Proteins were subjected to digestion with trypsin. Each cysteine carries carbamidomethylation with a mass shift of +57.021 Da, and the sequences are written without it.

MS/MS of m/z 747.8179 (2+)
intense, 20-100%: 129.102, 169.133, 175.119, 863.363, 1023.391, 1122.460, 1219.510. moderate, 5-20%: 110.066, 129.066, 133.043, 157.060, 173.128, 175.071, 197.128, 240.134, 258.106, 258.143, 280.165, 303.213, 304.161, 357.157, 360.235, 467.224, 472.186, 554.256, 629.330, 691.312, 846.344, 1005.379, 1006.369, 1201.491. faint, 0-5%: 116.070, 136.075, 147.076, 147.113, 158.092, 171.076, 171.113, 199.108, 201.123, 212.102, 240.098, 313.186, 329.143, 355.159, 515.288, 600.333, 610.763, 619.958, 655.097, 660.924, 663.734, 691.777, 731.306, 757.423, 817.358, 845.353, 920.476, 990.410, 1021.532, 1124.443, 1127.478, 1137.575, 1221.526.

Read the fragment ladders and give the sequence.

In neutral form, the 2+ precursor at m/z 747.8179 has a mass of 1493.621 Da.

The y series goes from the C-terminus, and its starting value is water plus a proton (19.018):
y1 175.119: +156.101 = R
y2 304.161: +129.042 = E
y3 467.224: +163.063 = Y
y4 554.256: +87.032 = S
y5 691.312: +137.056 = H
y7 863.363: +172.051 = a gap that fits D + G (order open)
y8 1023.391: +160.028 = C(+57.02)
y9 1122.460: +99.069 = V
y10 1219.510: +97.050 = P
Spacing between the final y ion and MH+: 275.12 = a gap that fits F + Q, or K + M(+15.99) (order open)

Reading, N- to C-terminus: (275.12 Da)PVC(172.051 Da)HSYER (unresolved stretches are given as masses).

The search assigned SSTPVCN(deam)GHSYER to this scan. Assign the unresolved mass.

275.12 = SST (calculated 275.112)
172.051 = N(deam)G (calculated 172.048)
The whole peptide comes to 1493.621 Da, against 1493.621 measured.

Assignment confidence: strong
Identified fragments:
175.119	y1
304.161	y2
467.224	y3
554.256	y4
691.312	y5
863.363	y7
1023.391	y8
1122.460	y9
1219.510	y10
175.071	b2
158.092	y1-NH3
731.306	y6-NH3
845.353	y7-H2O
846.344	y7-NH3
1005.379	y8-H2O
1006.369	y8-NH3
157.060	b2-H2O
258.106	b3-H2O
355.159	b4-H2O
147.076	a2
169.133	internal PV-CO
171.113	internal TP-CO
197.128	internal PV
199.108	internal TP
357.157	internal PVC
472.186	internal PVCN(deam)
133.043	C(cam) immonium
136.075	Y immonium